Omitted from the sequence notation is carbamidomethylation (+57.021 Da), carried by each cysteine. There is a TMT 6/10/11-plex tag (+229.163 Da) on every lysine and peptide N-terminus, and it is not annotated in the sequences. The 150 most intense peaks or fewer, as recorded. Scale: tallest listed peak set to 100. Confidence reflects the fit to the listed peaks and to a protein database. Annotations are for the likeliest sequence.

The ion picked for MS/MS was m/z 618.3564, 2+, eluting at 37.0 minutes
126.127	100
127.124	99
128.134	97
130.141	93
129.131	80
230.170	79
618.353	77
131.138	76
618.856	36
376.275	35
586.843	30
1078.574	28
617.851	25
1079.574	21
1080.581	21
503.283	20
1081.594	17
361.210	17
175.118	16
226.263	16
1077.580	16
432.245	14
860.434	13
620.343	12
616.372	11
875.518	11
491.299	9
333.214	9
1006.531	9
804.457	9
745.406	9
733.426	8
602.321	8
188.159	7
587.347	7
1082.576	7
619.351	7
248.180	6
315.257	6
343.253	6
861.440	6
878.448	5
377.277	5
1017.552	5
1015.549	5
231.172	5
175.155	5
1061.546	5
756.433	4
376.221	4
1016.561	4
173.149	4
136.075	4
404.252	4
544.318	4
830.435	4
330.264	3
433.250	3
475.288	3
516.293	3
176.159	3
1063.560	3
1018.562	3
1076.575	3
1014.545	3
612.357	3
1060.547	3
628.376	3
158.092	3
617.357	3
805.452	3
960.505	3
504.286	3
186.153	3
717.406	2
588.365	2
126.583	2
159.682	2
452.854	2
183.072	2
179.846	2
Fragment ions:
y1: 376.275
y2: 491.299
y3: 620.343
y4: 733.426
y5: 804.457
b1: 361.210
b2: 432.245
b3: 503.283
b4: 616.372
b5: 745.406
b6: 860.434
a1: 333.214
a2: 404.252
a3: 475.288
prec^2+: 618.353
intact tag: 230.170
tag reporter: 126.127
tag reporter: 127.124
tag reporter: 128.134
tag reporter: 129.131
tag reporter: 130.141
tag reporter: 131.138
intact tag M+1: 231.172
y1 M+1: 377.277
b2 M+1: 433.250
b3 M+1: 504.286
prec^2+ M+1: 618.856
b6 M+1: 861.440
Top hit: MAALEDK (confidence 99%)
Mods: only the fixed ones; Source protein: Liprin-alpha-1 (PPFIA1, Q13136); Protein's organism: Homo sapiens

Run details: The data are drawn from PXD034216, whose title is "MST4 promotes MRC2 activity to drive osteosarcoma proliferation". Sample organism: Homo sapiens. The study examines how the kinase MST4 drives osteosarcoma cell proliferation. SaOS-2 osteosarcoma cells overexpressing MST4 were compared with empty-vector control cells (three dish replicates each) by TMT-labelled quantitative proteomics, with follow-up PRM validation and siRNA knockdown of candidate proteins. Experimental condition: strain: SaOS-2; material: osteosarcoma cells; tmt mix: MST4 overexpression and empty vector control, three replicates each. Digestion enzyme: trypsin. The spectra come from Orbitrap Fusion, and fragmentation was by HCD.